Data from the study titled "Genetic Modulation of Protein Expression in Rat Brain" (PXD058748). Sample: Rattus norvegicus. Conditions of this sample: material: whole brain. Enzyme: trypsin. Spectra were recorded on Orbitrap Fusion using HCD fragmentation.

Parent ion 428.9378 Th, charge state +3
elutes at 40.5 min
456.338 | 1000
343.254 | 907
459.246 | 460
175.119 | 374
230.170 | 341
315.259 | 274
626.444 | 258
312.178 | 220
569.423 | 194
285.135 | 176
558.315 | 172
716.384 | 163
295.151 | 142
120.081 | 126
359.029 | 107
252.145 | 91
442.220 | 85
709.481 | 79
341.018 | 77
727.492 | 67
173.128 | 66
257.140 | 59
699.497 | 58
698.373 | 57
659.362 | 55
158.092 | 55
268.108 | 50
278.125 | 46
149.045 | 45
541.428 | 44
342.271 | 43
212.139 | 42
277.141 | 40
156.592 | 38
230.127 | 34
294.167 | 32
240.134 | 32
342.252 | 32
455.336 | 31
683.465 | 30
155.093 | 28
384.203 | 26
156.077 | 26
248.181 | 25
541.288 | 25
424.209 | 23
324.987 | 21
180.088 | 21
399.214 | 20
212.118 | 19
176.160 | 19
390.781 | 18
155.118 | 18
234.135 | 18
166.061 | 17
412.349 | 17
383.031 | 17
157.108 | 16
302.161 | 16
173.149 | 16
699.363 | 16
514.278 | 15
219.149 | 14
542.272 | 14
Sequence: (+229.16)-LLIGTVFHR, probability 0.99
Chemical formula: C58[13C]4H102N15[15N]O13
Error: -0.1 ppm
Explained intensity: 83%
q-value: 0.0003
From protein: Serum paraoxonase/arylesterase 1 (Pon1, P55159)
Order not fixed by the main ion series: none
Matched peaks:
456.338 | 1000 [b2]
343.254 | 907 [b1]
459.246 | 460 [y3]
175.119 | 374 [y1]
230.170 | 341 [tag ion]
315.259 | 274 [a1]
626.444 | 258 [b4]
312.178 | 220 [y2]
569.423 | 194 [b3]
285.135 | 176 [FH internal]
558.315 | 172 [y4]
716.384 | 163 [y6]
295.151 | 142 [y2-17]
120.081 | 126 [immonium F]
359.029 | 107 [n/a]
252.145 | 91 [n/a]
442.220 | 85 [y3-17]
709.481 | 79 [b5-18]
341.018 | 77 [n/a]
727.492 | 67 [b5]
173.128 | 66 [n/a]
257.140 | 59 [FH-28 internal]
699.497 | 58 [a5]
698.373 | 57 [y6-18]
659.362 | 55 [y5]
158.092 | 55 [y1-17]
268.108 | 50 [n/a]
278.125 | 46 [n/a]
149.045 | 45 [n/a]
541.428 | 44 [a3]
342.271 | 43 [n/a]
212.139 | 42 [n/a]
277.141 | 40 [n/a]
156.592 | 38 [y2^2+]
230.127 | 34 [y3^2+]
294.167 | 32 [y2-18]
240.134 | 32 [n/a]
342.252 | 32 [n/a]
455.336 | 31 [n/a]
683.465 | 30 [n/a]
155.093 | 28 [n/a]
384.203 | 26 [VFH internal]
156.077 | 26 [n/a]
248.181 | 25 [n/a]
541.288 | 25 [y4-17]
424.209 | 23 [n/a]
324.987 | 21 [n/a]
180.088 | 21 [n/a]
399.214 | 20 [n/a]
212.118 | 19 [n/a]
176.160 | 19 [n/a]
390.781 | 18 [n/a]
155.118 | 18 [n/a]
234.135 | 18 [n/a]
166.061 | 17 [n/a]
412.349 | 17 [n/a]
383.031 | 17 [n/a]
157.108 | 16 [y1-18]
302.161 | 16 [n/a]
173.149 | 16 [n/a]
699.363 | 16 [y6-17]
514.278 | 15 [n/a]
219.149 | 14 [n/a]
542.272 | 14 [n/a]